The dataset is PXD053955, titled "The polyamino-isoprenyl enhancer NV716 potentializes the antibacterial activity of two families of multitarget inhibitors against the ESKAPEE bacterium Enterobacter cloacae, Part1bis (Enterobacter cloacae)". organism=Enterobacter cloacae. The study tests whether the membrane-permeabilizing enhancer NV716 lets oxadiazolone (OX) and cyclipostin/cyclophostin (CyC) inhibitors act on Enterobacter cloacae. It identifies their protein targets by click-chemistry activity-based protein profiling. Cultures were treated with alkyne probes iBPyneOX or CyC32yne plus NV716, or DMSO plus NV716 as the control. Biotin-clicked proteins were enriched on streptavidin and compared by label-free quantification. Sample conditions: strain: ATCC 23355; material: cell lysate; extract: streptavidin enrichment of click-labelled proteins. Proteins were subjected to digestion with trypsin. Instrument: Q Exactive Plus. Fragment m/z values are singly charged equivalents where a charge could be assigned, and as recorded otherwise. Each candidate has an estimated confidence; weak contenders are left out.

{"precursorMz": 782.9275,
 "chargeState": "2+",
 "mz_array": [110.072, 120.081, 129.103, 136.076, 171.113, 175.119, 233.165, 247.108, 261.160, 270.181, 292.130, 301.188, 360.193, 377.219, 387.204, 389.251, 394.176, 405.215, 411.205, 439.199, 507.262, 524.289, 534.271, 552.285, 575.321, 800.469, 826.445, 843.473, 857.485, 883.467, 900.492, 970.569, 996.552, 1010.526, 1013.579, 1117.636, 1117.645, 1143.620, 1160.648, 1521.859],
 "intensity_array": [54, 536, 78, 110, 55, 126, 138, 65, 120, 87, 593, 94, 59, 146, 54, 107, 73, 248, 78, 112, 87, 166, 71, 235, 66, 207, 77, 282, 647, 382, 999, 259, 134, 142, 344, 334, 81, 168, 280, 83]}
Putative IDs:
  SGFIFIGPK(carb)ADTIR (90%)
PTMs: carbamylation on K9
Elemental formula: C72H113N19O20
Precursor error: -0.3 ppm
Bonds covered: 8 of 13
Peaks accounted for:
900.49 → y8
292.13 → b3
120.08 → F immonium
883.47 → y8-NH3
1013.58 → y9
843.47 → y7
1160.65 → y10
405.22 → b4
552.29 → b5
1143.62 → y10-NH3
524.29 → a5
377.22 → a4
233.17 → internal-FI-CO
996.55 → y9-NH3
175.12 → y1
261.16 → internal-FI
389.25 → y3
826.45 → y7-NH3
534.27 → b5-H2O
575.32 → y5
171.11 → internal-IG
387.20 → b4-H2O